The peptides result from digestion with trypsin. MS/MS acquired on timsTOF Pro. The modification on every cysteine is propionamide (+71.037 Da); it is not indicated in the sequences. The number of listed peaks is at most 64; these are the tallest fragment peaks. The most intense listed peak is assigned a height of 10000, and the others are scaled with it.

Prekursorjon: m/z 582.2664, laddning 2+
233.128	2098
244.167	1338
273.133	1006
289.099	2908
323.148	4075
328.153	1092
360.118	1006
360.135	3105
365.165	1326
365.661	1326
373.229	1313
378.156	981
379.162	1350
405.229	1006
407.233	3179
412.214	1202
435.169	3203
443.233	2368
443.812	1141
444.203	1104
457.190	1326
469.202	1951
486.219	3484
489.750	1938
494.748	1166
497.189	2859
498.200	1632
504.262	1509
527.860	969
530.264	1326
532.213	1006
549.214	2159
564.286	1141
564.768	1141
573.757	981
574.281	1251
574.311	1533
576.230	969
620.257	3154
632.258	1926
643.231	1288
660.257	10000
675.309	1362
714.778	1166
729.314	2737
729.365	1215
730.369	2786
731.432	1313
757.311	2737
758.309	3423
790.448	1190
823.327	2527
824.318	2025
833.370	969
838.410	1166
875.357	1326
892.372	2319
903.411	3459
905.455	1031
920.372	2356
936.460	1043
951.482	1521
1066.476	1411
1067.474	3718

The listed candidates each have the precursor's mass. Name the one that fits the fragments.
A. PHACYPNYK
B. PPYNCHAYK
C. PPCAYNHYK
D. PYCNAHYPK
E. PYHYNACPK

Candidate D. In terms of matched b and y ions, the counts are 1 for A, 1 for B, 1 for C, 11 for D and 4 for E.

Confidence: very strong, 99%
Peaks accounted for: 233.128 is a2; 244.167 is y2; 323.148 is internal NAH; 360.135 is internal CNA; 379.162 is b6++; 407.233 is y3; 435.169 is b3; 549.214 is b4; 573.757 is precursor-NH3++; 620.257 is b5; 729.314 is a6; 729.365 is y6; 757.311 is b6; 903.411 is y7; 920.372 is b7; 1066.476 is y8